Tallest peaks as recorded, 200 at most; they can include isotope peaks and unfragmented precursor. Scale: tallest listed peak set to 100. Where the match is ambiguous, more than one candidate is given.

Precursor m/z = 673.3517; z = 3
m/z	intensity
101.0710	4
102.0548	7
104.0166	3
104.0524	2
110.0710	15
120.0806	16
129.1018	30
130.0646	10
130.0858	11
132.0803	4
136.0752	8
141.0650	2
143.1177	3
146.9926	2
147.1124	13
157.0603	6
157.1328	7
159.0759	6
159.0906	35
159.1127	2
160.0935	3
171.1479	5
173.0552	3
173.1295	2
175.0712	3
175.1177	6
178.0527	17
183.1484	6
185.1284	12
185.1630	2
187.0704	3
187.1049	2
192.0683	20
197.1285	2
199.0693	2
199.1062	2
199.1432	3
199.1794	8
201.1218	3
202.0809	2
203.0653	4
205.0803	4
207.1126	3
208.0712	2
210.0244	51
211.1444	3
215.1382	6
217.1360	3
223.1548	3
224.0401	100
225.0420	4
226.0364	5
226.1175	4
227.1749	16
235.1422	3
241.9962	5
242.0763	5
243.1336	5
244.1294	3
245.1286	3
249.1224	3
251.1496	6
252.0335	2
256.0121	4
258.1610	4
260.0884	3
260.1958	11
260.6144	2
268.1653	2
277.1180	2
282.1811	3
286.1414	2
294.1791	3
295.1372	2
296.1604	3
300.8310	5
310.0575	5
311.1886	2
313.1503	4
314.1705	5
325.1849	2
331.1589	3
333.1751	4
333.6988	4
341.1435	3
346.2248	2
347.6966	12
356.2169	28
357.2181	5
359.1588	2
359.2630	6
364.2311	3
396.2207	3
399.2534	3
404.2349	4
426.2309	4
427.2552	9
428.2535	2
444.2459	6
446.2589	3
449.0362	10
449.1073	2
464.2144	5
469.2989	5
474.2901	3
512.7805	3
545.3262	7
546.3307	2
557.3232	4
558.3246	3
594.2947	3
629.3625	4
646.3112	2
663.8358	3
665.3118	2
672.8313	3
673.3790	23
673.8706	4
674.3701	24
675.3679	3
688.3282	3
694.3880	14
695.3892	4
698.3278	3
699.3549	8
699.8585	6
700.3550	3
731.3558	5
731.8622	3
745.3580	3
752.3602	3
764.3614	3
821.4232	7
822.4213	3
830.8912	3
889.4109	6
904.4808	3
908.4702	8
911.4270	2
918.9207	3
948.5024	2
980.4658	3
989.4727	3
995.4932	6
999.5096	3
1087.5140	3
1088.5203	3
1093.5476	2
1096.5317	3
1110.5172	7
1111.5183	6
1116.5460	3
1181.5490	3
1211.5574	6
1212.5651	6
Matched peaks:
147.1124: y1+
260.1958: y2+
359.2630: y3+
474.2901: y4+
545.3262: y5+
821.4232: y7+
908.4702: y8+
995.4932: y9+
1110.5172: y10+
1211.5574: y11+
731.3558: y13++
203.0653: b2+
331.1589: b3+
444.2459: b4+
557.3232: b5+
694.3880: b6+
347.6966: b6++
404.2349: b7++
129.1018: y1-H2O+
130.0858: y1-NH3+
313.1503: b3-H2O+
426.2309: b4-H2O+
1093.5476: b10-NH3+
663.8358: b12-H2O++
764.3614: b14-NH3++
175.0712: a2+
364.2311: IIH internal
102.0548: imm(E)
110.0710: imm(H)
120.0806: imm(F)
546.3307: y5+ iso1
695.3892: b6+ iso1
731.8622: y13++ iso1
822.4213: y7+ iso1
1111.5183: y10+ iso1
1212.5651: y11+ iso1
Possible sequences:
1) SDKIIHLTDSSFEADVLK | secure, 99%
Molecular formula: C89H144N22O31
Bonds covered: 15 of 17

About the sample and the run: Digest: trypsin. Spectra were acquired on Q Exactive HF.